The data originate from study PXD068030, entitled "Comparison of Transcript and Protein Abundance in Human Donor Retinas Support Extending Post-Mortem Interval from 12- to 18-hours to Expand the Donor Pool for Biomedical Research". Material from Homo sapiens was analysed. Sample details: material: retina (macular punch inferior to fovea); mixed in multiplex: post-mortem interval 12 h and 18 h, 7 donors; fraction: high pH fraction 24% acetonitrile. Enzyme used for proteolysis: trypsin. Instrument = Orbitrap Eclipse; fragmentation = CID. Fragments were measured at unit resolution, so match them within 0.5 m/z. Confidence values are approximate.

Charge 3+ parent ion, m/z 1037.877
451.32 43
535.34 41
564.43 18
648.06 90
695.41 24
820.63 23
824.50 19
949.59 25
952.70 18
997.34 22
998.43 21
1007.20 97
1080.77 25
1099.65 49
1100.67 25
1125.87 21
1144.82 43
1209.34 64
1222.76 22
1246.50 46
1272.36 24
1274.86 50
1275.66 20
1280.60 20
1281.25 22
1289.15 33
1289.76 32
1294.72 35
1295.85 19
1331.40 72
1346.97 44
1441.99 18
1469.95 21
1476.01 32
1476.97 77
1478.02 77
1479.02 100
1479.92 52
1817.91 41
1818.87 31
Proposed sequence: (tmtpro)-DDQGAAK(tmtpro)PFTEEDFQEMIK(tmtpro)
Confidence: 99%
Molecular formula: C119[13C]21H218N26[15N]6O44S; Calculated monoisotopic mass: 3110.6052 Da; Intensity explained: 62%; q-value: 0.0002; Species: Homo sapiens; Order not shown by the fragments: Q3-A6, P8-T10
Assignments: b(13)++ (1007.20), b(7)++ (648.06), b(18)++ (1331.40), b(16)++ (1209.34), b(17)++ (1274.86), y(6) (1099.65), y(18)++ (1346.97), b(15)++ (1144.82), y(1) (451.32), y(12) (1817.91), b(2) (535.34), b(7) (1294.72), y(17)++ (1289.15), y(12) 13C (1818.87), b(14)++ (1080.77), y(6) 13C (1100.67), b(12)++ (949.59), y(3) (695.41), b(10)++ (820.63), y(13)++ (1125.87), y(17)-NH3++ or y(17)-H2O++ (1280.60), y(4) (824.50), b(7) 13C (1295.85), y(5) (952.70), y(2) (564.43)